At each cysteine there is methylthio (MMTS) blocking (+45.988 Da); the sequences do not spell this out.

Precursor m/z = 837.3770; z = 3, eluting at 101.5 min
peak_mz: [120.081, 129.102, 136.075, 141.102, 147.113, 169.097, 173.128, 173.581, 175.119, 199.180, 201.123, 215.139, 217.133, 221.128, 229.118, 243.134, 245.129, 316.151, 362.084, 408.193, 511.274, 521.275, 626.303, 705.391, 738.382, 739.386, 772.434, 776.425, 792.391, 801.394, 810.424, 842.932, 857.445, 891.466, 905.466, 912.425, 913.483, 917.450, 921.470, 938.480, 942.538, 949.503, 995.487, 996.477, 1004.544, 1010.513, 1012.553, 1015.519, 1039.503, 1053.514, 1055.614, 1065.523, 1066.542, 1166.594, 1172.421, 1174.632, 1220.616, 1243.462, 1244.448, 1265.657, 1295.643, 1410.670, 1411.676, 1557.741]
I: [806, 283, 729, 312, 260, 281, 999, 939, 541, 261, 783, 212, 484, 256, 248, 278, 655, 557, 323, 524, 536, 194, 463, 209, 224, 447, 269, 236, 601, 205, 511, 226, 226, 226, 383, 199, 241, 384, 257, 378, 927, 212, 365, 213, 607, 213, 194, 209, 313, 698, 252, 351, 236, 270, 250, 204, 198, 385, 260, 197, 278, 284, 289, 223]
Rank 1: CDPAPFYLFDEIDQALDAQHR - almost certain
PTMs: only the fixed ones; Molecular formula: C111H160N28O35S2; Error: +2.0 ppm; Intensity explained: 36%; Source protein: Structural maintenance of chromosomes protein 3 (Smc3, Q9CW03); Residues: 1134-1154; Neutral mass: 2509.109 Da; Residues whose order the peaks leave open: C1-P3, P5-F6, Y7-L8, A18-H20
Fragment matches: imm F 120.081 | imm Y 136.075 | y1 175.119 | b3 362.084 | PFY internal 408.193 | y4 511.274 | PFYL internal 521.275 | y5 626.303 | y6 739.386 | y7 810.424 | y15²⁺ 917.450 | y8-NH3 921.470 | y8 938.480 | y17²⁺ 1039.503 | y9 1053.514 | y10 1166.594 | y11 1295.643 | y12 1410.670 | y12 M+1 1411.676 | y13 1557.741

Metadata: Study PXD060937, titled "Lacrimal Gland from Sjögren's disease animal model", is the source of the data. Sample organism: Mus musculus. Conditions of this sample: material: lacrimal gland; strain: NOR/LtJ (NOD-derived); health: Sjögren's disease model (dry eye); time: 38 weeks of age; extract: urea lysate, S-Trap tryptic digest. Enzymatic digestion was performed using trypsin. Acquisition details: instrument Orbitrap Fusion ETD, fragmentation HCD.